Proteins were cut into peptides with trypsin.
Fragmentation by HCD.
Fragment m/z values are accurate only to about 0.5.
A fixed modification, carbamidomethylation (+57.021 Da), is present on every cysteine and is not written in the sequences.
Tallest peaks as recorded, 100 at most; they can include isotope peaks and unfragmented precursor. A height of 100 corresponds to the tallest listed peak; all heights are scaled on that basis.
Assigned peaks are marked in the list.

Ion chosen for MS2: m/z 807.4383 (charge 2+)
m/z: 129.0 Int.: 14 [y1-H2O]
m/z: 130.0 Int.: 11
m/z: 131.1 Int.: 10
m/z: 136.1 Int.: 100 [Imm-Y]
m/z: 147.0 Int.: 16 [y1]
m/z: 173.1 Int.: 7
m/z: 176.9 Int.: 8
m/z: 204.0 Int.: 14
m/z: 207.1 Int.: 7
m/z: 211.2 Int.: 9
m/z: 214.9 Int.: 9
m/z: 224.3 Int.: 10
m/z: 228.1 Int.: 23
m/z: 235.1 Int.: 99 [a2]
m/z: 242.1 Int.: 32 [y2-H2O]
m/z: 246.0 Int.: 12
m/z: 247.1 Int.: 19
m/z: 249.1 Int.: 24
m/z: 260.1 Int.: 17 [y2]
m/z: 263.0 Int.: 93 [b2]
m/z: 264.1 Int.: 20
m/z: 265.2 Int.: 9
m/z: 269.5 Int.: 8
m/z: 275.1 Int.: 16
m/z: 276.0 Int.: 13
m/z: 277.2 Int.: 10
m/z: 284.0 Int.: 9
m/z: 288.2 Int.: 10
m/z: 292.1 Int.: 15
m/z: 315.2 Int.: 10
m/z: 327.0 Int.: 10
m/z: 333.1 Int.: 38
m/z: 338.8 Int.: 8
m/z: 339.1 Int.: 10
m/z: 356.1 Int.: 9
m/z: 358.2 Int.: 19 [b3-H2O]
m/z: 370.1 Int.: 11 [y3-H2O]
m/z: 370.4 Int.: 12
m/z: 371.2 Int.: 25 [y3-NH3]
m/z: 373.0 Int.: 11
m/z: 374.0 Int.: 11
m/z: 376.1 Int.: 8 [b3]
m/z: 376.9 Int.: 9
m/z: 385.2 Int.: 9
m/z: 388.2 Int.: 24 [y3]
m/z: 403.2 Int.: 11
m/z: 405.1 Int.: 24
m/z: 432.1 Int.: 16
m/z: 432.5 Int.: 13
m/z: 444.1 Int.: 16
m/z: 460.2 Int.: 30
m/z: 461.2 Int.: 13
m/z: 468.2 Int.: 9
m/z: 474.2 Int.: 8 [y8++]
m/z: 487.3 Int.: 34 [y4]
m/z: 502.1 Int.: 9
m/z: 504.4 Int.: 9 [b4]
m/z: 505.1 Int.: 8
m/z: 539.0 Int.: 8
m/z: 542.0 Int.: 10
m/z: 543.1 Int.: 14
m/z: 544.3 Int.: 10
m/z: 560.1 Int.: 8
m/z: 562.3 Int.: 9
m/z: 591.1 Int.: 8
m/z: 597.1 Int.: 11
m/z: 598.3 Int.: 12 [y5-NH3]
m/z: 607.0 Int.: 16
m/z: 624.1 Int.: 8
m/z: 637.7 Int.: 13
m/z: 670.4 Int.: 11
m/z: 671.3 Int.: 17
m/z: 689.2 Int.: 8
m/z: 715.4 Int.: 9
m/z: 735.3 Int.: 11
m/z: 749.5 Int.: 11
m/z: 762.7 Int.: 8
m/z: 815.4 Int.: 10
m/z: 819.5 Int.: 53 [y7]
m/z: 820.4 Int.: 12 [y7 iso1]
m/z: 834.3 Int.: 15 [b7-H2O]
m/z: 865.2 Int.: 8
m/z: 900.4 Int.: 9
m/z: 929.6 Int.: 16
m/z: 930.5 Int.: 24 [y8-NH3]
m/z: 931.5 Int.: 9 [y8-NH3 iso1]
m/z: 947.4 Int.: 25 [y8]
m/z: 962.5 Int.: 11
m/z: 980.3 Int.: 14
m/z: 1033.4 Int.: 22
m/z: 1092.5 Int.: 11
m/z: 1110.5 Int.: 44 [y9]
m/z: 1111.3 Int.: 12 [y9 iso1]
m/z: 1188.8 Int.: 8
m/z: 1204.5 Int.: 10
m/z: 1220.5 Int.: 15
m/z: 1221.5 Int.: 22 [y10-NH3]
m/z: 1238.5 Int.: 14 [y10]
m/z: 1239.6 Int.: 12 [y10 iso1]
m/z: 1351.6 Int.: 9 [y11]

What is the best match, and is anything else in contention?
{"VYIQYQGFQVQLK": "99%"}

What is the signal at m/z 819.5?
Ion y7 is the peak at m/z 819.5: the last 7 residues (GFQVQLK), charge 1+.

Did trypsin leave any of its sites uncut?
It has none.

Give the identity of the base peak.
m/z 136.1 is due to Imm-Y, that is, the immonium ion of tyrosine.

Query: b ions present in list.
b2, b3 and b4.